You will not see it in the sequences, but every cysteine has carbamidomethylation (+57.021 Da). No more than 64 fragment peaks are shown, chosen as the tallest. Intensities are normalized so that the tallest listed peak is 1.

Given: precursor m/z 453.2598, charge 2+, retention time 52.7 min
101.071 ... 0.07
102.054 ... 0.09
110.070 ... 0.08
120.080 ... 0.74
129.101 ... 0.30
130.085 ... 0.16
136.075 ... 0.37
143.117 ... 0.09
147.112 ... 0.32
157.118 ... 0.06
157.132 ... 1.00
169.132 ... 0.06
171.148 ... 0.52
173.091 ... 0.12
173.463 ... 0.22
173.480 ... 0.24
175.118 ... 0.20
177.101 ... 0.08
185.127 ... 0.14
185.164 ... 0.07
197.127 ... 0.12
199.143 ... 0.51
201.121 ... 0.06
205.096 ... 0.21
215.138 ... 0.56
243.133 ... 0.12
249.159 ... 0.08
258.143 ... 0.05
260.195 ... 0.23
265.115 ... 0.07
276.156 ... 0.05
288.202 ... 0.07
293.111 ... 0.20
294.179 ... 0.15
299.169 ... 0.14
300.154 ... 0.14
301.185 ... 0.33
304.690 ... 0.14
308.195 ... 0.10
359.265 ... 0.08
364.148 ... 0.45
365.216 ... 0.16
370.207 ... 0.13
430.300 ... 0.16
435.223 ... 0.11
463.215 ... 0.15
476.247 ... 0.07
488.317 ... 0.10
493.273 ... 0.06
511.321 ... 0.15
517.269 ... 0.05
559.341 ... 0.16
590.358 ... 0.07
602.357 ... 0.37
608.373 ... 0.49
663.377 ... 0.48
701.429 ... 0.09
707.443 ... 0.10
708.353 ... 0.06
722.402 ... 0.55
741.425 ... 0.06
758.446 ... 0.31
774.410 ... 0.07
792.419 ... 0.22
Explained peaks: 101.071 is immonium Q; 102.054 is immonium E; 120.080 is immonium F; 129.101 is y1-H2O+; 130.085 is y1-NH3+; 147.112 is y1+; 215.138 is a2+; 243.133 is b2+; 294.179 is y2+; 299.169 is GLQ internal; 300.154 is b3+; 365.216 is y3+; 370.207 is GLQA internal; 476.247 is y4-NH3+; 493.273 is y4+; 663.377 is y6+; 774.410 is y7-H2O+; 792.419 is y7+
Assignment: LEGLQAFK - almost certain
Modified residues: none; Calculated monoisotopic mass: 904.5018 Da; Precursor mass error: +3.6 ppm; Intensity explained: 31%; Bond coverage: 7 of 7; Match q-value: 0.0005; Protein's organism: Labeo rohita; Measured neutral mass: 904.505 Da

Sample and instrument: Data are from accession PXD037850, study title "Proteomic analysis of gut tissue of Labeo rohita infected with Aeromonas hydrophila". The sample derives from Labeo rohita. Sample details: material: intestine tissue; treatment: vehicle (PBS injection); time: 48 hours post infection. Cleaved with trypsin. Mass spectrometer: Orbitrap Fusion. Fragmentation method: HCD.